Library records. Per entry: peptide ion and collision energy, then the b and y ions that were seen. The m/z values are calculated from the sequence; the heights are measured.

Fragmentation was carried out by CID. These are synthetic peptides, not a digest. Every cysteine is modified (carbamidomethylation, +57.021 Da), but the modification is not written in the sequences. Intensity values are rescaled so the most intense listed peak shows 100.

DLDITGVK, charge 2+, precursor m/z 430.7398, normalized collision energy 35
147.113 3 y1
229.118 32 b2
303.203 6 y3
344.145 12 b3
373.226 2 y7^2+
404.250 10 y4
457.229 3 b4
517.334 14 y5
558.277 2 b5
632.361 100 y6
714.367 4 b7

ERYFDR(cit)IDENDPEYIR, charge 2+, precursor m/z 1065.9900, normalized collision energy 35
451.266 4 y3
677.362 100 y5
711.310 26 b5
906.432 3 y7
1001.469 5 y15^2+
1035.474 97 y8
1096.506 7 b8
1150.501 3 y9
1263.585 4 y10
1420.670 10 y11
1454.618 31 b11

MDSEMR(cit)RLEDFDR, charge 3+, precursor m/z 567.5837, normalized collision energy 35
175.119 2 y1
219.111 4 y3^2+
247.075 14 b2
334.107 2 b3
397.688 1 y6^2+
437.214 9 y3
454.192 9 b7^2+
463.149 3 b4
475.738 21 y7^2+
510.734 6 b8^2+
552.241 27 y4
554.281 15 y8^2+
575.255 1 b9^2+
594.190 2 b5
619.801 21 y9^2+
632.768 7 b10^2+
681.284 12 y5
684.322 13 y10^2+
706.303 7 b11^2+
727.838 100 y11^2+
751.275 3 b6
763.816 9 b12^2+
785.352 81 y12^2+
794.368 5 y6
907.376 6 b7

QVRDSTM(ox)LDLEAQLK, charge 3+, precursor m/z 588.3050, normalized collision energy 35
228.134 2 b2
230.150 1 y4^2+
260.197 16 y2
344.175 6 b6^2+
351.213 5 y6^2+
384.235 5 b3
388.255 12 y3
408.727 66 y7^2+
417.692 38 b7^2+
459.293 79 y4
465.269 66 y8^2+
474.234 30 b8^2+
499.262 10 b4
531.748 98 b9^2+
538.786 39 y9^2+
588.335 5 y5
589.310 1 y10^2+
632.826 2 y11^2+
652.811 39 b11^2+
687.342 20 b6
688.330 19 b12^2+
701.419 95 y6
752.359 19 b13^2+
768.390 25 y13^2+
808.901 23 b14^2+
816.446 100 y7
817.925 12 y14^2+
834.377 18 b7
929.530 58 y8
947.461 5 b8
1062.488 6 b9
1076.566 2 y9
1177.613 1 y10
1264.645 3 y11

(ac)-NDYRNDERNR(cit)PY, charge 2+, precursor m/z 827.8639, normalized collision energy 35
279.134 5 y2
418.206 1 y6^2+
435.151 1 b3
532.741 3 y8^2+
550.262 12 y4
553.237 3 b8^2+
591.252 2 b4
610.258 1 b9^2+
688.801 10 b10^2+
692.324 72 y10^2+
706.363 9 y5
737.327 2 b11^2+
749.837 2 y11^2+
820.322 100 b6
835.406 6 y6
949.365 7 b7
950.433 6 y7
1064.476 2 y8
1105.466 1 b8
1219.509 2 b9

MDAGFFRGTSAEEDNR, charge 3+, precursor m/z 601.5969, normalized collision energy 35
247.075 13 b2
289.162 7 y2
318.112 9 b3
367.159 2 y6^2+
375.133 1 b4
404.189 4 y3
410.675 1 y7^2+
413.189 1 b7^2+
492.224 2 b9^2+
522.202 5 b5
533.231 11 y4
535.740 3 b10^2+
567.760 4 y10^2+
571.258 6 b11^2+
635.780 5 b12^2+
641.295 34 y11^2+
662.274 11 y5
700.301 2 b13^2+
714.829 14 y12^2+
733.311 5 y6
743.339 47 y13^2+
757.814 9 b14^2+
778.858 100 y14^2+
820.343 6 y7
825.371 1 b7
836.372 76 y15^2+
978.412 1 y9
983.440 2 b9

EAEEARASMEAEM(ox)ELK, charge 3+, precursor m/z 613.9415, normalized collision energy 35
201.087 3 b2
260.197 7 y2
330.130 6 b3
333.162 5 y5^2+
343.659 2 b6^2+
368.681 19 y6^2+
379.177 2 b7^2+
389.239 9 y3
422.693 4 b8^2+
433.202 9 y7^2+
459.172 2 b4
488.214 4 b9^2+
498.722 17 y8^2+
530.209 5 b5
536.275 23 y4
542.238 14 y9^2+
552.735 10 b10^2+
577.757 9 y10^2+
588.253 18 b11^2+
652.775 3 b12^2+
655.808 23 y11^2+
665.317 56 y5
686.310 2 b6
691.326 41 y12^2+
726.292 6 b13^2+
736.355 100 y6
755.847 22 y13^2+
757.348 7 b7
790.814 24 b14^2+
820.369 31 y14^2+
844.380 3 b8
847.356 24 b15^2+
855.887 3 y15^2+
865.397 48 y7
975.420 2 b9
996.438 18 y8
1083.470 3 y9
1154.507 1 y10

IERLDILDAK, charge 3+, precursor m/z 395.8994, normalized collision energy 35
147.113 3 y1
200.121 8 b3^2+
218.150 69 y2
223.634 3 y4^2+
243.134 10 b2
280.176 3 y5^2+
314.177 17 b5^2+
333.177 13 y3
370.719 8 b6^2+
427.261 5 b7^2+
446.261 25 y4
472.282 31 y8^2+
484.774 100 b8^2+
512.319 3 b4
536.803 95 y9^2+
559.345 8 y5
627.346 18 b5
674.372 2 y6
740.430 19 b6
853.514 1 b7

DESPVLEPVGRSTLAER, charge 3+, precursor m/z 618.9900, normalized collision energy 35
245.077 12 b2
332.109 11 b3
445.246 1 y8^2+
528.230 2 b5
543.307 13 y10^2+
607.828 14 y11^2+
641.314 2 b6
664.370 15 y12^2+
713.904 5 y13^2+
762.431 100 y14^2+
770.357 3 b7
805.947 51 y15^2+